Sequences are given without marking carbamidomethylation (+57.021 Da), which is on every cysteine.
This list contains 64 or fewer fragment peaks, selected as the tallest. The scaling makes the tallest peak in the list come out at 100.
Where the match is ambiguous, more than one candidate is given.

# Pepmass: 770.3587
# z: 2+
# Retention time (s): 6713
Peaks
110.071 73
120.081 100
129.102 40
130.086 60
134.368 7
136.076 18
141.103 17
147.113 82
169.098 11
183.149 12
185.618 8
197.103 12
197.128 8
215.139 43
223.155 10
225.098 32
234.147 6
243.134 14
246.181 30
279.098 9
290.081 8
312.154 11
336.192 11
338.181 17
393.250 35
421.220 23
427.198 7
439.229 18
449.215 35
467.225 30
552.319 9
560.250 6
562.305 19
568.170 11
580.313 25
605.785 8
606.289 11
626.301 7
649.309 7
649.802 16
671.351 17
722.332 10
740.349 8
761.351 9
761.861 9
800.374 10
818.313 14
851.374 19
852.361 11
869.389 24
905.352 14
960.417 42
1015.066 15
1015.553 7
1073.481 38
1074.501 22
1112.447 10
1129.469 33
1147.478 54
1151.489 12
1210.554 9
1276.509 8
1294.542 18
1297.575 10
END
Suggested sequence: ELSHLCEYDFVK (99%)
PTMs: only the fixed ones | Theoretical neutral mass: 1538.7075 Da | Precursor error: -3.0 ppm | Matched intensity: 80% | Backbone bonds with an ion: 9 of 11 | Protein match: Mannan-binding lectin serine protease 2 (MASP2, O00187) | Residues: 67-78 | Protein's organism: Homo sapiens | Measured neutral mass: 1538.703 Da | Termini: one end was not made by the enzyme
Fragment assignments:
ion	m/z
Imm-F	120.08
y1	147.11
Imm-H	110.07
y1-NH3	130.09
b9	1147.48
a2	215.14
y7	960.42
y1-H2O	129.10
y8	1073.48
b4-H2O	449.22
y3	393.25
b9-H2O	1129.47
internal SH	225.10
y2	246.18
b4	467.23
b5	580.31
b7	869.39
b7-H2O	851.37
b5-H2O	562.31
b10	1294.54
a4	439.23
Imm-Y	136.08
internal LSH	338.18
y5	671.35
b2	243.13
internal SH-CO	197.10
y9++ iso1	606.29
b3-H2O	312.15
internal CEYD	568.17
y10	1297.58
b6-H2O	722.33
y6	800.37
internal YD	279.10
prec-NH3++	761.86
prec-H2O++	761.35
y9	1210.55
y9++	605.79
b6	740.35
b10-H2O	1276.51
internal CE	290.08
y10++	649.31

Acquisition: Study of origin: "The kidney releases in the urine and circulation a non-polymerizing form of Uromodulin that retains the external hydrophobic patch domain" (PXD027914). Material from Homo sapiens was analysed. Experimental condition: material: urine; method: Orbitrap Exploris 480, FAIMS 3 compensation voltages, 180 min gradient. enzyme=trypsin. Fragmentation mode: HCD.